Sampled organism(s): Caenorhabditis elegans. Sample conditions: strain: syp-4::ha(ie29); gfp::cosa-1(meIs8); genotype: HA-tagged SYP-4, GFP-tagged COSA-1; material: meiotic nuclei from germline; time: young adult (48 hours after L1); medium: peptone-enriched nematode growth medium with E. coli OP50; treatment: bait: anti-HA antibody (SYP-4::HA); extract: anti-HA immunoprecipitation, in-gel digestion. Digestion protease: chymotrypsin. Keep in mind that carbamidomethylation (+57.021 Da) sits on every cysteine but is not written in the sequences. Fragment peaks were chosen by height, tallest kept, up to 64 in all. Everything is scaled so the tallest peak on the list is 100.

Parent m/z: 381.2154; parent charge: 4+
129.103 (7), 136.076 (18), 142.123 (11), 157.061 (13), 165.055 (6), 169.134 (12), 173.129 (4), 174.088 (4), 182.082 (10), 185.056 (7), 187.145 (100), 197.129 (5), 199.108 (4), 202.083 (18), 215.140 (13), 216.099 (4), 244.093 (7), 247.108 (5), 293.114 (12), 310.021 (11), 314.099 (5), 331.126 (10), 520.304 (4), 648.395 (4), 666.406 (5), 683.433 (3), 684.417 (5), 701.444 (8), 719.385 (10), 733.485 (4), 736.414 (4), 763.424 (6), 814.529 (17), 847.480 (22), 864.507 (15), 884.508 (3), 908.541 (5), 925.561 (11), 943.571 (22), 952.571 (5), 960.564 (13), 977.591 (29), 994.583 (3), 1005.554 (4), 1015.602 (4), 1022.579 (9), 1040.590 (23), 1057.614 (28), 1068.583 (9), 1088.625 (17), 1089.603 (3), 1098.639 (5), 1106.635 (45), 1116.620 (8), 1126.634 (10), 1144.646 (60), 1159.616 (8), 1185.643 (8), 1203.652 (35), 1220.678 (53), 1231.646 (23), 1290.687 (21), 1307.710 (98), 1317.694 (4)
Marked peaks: 182.082 = y1 +Y, 736.414 = y5, 864.507 = y6 +K, 977.591 = y7 +I, 1106.635 = y8 +E, 1220.678 = y9 +N, 1307.710 = y10 +S, 215.140 = b2 +TI, 1098.639 = b9, 293.114 = y2-H2O, 719.385 = y5-NH3, 847.480 = y6-NH3, 960.564 = y7-NH3, 1088.625 = y8-H2O, 1089.603 = y8-NH3, 1203.652 = y9-NH3, 1290.687 = y10-NH3, 197.129 = b2-H2O, 187.145 = a2, 174.088 = int SN-CO, 202.083 = int SN, 216.099 = int NE-CO, 244.093 = int NE, 331.126 = int SNE, 136.076 = imm(Y)
Ranking:
  TISNEIKRRIEY 99%
PTMs: none
Backbone bonds with an ion: 8 of 11
From protein: ATP synthase F(0) complex subunit B1, mitochondrial (asb-1, Q20053)
Residues: 240-251
Observed mass: 1520.832 Da
Order not shown by the fragments: T1-I2, I10-E11